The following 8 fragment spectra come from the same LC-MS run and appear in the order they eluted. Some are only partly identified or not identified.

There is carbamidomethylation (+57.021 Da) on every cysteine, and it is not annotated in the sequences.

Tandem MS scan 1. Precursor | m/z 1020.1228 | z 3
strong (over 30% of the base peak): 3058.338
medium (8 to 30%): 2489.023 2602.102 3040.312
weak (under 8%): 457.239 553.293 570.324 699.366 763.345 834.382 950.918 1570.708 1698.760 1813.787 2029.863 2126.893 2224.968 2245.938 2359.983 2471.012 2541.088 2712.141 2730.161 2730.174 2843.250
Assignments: 763.345 = y(7) | 834.382 = y(8) | 1570.708 = y(14) | 1698.760 = y(15) | 1813.787 = y(16) | 950.918 = y(17)++ | 2029.863 = y(18) | 2245.938 = y(20) | 2359.983 = y(21) | 2489.023 = y(22) | 2602.102 = y(23) | 2730.174 = y(24) | 2843.250 = y(25) | 457.239 = b(5) | 570.324 = b(6) | 699.366 = b(7) | 2224.968 = b(20) | 2541.088 = b(23) | 2471.012 = y(22)-H2O | 2712.141 = y(24)-H2O | 553.293 = b(6)-NH3 | 3058.338 = prec
Likeliest peptide: SGALQIENSEESDQGKYECVAMNNAGTR (0.99)
Elemental formula: C122H196N38O50S2; Calculated mass: 3057.3404 Da; Intensity explained: 89%; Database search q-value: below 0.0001

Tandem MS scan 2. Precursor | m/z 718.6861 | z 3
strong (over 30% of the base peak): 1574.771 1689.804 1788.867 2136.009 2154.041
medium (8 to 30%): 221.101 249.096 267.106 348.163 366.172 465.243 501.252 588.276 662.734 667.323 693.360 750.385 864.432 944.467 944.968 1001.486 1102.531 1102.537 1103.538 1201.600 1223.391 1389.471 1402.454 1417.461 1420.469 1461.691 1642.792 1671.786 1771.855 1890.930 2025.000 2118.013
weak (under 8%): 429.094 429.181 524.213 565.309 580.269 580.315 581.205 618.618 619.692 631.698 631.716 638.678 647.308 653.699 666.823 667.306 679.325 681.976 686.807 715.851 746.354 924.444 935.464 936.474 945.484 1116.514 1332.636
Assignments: 565.309 = y(4) | 750.385 = y(6) | 864.432 = y(7) | 1001.486 = y(8) | 501.252 = y(8)++ | 1102.537 = y(9) | 1201.600 = y(10) | 1332.636 = y(11) | 666.823 = y(11)++ | 1461.691 = y(12) | 1574.771 = y(13) | 1689.804 = y(14) | 1788.867 = y(15) | 944.467 = y(16)++ | 2025.000 = y(17) | 267.106 = b(2) | 366.172 = b(3) | 465.243 = b(4) | 580.269 = b(5) | 693.360 = b(6) | 1671.786 = y(14)-H2O | 1771.855 = y(15)-NH3 | 935.464 = y(16)-H2O++ | 249.096 = b(2)-H2O | 348.163 = b(3)-H2O | 2154.041 = prec | 667.323 = y(11)++ iso1 | 944.968 = y(16)++ iso1 | 1103.538 = y(9) iso1
Likeliest peptide: EHVVDLEMVTHNNALNYR (0.99)
Elemental formula: C92H144N28O30S; Calculated mass: 2153.0324 Da; Intensity explained: 61%; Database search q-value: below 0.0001

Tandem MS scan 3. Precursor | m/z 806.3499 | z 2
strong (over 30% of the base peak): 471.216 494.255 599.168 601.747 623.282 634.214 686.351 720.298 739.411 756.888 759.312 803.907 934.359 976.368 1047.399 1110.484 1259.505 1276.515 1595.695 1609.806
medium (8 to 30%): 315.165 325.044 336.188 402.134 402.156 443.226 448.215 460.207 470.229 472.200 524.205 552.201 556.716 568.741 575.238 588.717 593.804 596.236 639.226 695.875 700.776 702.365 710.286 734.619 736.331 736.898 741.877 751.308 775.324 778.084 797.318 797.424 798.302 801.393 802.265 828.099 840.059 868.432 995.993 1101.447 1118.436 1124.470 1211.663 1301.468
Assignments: 336.188 = y(3) | 494.255 = y(5) | 471.216 = b(5) | 976.368 = b(9) | 1047.399 = b(10) | 1118.436 = b(11) | 1276.515 = b(13) | 1259.505 = b(13)-NH3 | 443.226 = a(5)
Likeliest peptide: GADVQCTDEAATGFGL (0.90)
Elemental formula: C66H102N18O27S; Calculated mass: 1610.6883 Da; Intensity explained: 20%; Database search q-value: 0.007

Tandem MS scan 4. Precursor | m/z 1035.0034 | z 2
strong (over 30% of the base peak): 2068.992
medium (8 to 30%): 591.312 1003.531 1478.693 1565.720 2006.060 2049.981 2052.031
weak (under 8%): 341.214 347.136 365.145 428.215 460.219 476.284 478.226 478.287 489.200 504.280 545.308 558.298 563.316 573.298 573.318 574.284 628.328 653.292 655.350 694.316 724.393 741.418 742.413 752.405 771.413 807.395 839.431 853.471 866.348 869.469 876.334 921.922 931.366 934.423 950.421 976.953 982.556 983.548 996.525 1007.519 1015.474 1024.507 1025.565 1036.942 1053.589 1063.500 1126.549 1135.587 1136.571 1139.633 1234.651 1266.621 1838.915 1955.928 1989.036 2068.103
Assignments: 694.316 = y(6) | 807.395 = y(7) | 1007.519 = y(9) | 1135.587 = y(11) | 1266.621 = y(12) | 1478.693 = y(14) | 1565.720 = y(15) | 921.922 = y(17)++ | 1955.928 = y(18) | 341.214 = b(3) | 504.280 = b(4) | 591.312 = b(5) | 934.423 = b(8) | 573.298 = b(5)-H2O | 574.284 = b(5)-NH3 | 476.284 = a(4) | 563.316 = a(5) | 2068.992 = prec | 347.136 = MGAS internal | 365.145 = NYS internal | 478.226 = LNYS internal
Likeliest peptide: ILNYSPDMGASLIDDAFAR (0.99)
Elemental formula: C91H141N23O30S; Calculated mass: 2067.9935 Da; Intensity explained: 56%; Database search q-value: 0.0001

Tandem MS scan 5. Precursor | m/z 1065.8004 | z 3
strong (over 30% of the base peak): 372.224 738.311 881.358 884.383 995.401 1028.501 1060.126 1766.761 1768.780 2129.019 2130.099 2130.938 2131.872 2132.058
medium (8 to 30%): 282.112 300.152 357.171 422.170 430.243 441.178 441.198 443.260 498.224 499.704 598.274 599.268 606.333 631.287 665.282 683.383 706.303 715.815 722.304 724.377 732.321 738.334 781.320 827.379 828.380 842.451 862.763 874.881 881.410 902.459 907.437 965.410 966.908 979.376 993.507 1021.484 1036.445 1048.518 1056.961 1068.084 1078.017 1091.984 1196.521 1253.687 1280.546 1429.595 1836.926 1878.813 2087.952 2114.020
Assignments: 665.282 = y(5) | 881.358 = y(7) | 441.178 = y(7)++ | 995.401 = y(8) | 1429.595 = y(12) | 738.311 = b(7) | 1766.761 = b(17) | 706.303 = y(12)-H2O++ | 1060.126 = prec-NH3+++ | 300.152 = TPT internal | 599.268 = PTVEGD internal
Likeliest peptide: M(ox)GTAM(ox)LTPTVEGDLDMAYASLNTDGSCWR (0.45); alternatively MGTAM(ox)LTPTVEGDLDM(ox)AYASLNTDGSCWR (0.10)
The site of the modification is ambiguous.

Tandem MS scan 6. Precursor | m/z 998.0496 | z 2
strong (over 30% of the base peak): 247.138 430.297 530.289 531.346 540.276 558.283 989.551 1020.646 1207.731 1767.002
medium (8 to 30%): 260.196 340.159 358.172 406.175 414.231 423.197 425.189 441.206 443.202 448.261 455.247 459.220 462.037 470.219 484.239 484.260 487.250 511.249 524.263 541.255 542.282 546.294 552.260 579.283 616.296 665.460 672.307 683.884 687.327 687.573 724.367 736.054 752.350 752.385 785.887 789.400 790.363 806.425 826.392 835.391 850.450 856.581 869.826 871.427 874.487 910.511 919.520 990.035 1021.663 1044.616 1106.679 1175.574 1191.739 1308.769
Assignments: 260.196 = y(2) | 430.297 = y(4) | 531.346 = y(5) | 856.581 = y(8) | 1106.679 = y(10) | 1207.731 = y(11) | 1308.769 = y(12) | 358.172 = b(4) | 459.220 = b(5) | 558.283 = b(6) | 687.327 = b(7) | 874.487 = y(16)-H2O++ | 910.511 = y(17)-NH3++ | 340.159 = b(4)-H2O | 441.206 = b(5)-H2O | 540.276 = b(6)-H2O | 541.255 = b(6)-NH3 | 530.289 = a(6) | 989.551 = prec-NH3++
Likeliest peptide: ASAQTVETTSYVLLTGLIK (0.99)
Elemental formula: C89H151N21O30; Calculated mass: 1994.0936 Da; Intensity explained: 43%; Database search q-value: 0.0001

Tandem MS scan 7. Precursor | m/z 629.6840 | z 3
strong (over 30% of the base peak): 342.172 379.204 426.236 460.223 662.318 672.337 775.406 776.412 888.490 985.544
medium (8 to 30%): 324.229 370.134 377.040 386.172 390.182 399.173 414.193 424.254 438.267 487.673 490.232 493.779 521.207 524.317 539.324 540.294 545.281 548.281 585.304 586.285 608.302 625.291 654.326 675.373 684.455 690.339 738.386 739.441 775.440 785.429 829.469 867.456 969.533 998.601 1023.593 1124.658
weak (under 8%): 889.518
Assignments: 548.281 = y(4) | 662.318 = y(5) | 775.406 = y(6) | 888.490 = y(7) | 985.544 = y(8) | 490.232 = b(4) | 690.339 = b(6) | 379.204 = y(6)-H2O++ | 426.236 = b(4)-CH4SO | 585.304 = b(5)-H2O | 586.285 = b(5)-NH3 | 672.337 = b(6)-H2O | 324.229 = PII internal | 438.267 = PIIN internal | 738.386 = PIINNW internal
Likeliest peptide: TM(ox)LQISIVPIINNWTK (0.90)
Elemental formula: C86H143N21O24S; Calculated mass: 1886.0336 Da; Intensity explained: 46%; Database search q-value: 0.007

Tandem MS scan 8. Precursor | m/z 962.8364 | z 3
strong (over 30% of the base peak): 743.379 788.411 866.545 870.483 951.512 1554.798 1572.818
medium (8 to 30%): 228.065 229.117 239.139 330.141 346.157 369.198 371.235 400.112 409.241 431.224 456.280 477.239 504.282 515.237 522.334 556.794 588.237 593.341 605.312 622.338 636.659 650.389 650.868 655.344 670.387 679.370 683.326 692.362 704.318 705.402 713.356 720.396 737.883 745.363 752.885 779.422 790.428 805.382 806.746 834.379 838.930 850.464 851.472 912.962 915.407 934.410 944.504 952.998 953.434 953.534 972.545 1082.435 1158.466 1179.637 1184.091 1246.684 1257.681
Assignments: 522.334 = y(4) | 650.389 = y(5) | 779.422 = y(6) | 850.464 = y(7) | 951.512 = y(8) | 655.344 = b(6) | 1572.818 = b(15) | 692.362 = y(12)-H2O++ | 851.472 = b(8)-H2O | 1554.798 = b(15)-H2O | 330.141 = GGQS internal | 504.282 = QYVL internal
Likeliest peptide: IPTM(ox)PVITFNLGGQSYSLTAEQYVLK (0.90)
Elemental formula: C132H208N30O40S; Calculated mass: 2885.4885 Da; Intensity explained: 29%; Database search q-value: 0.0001

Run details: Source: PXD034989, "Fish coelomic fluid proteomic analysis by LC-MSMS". Protein cleavage by trypsin. Data acquired on timsTOF Pro.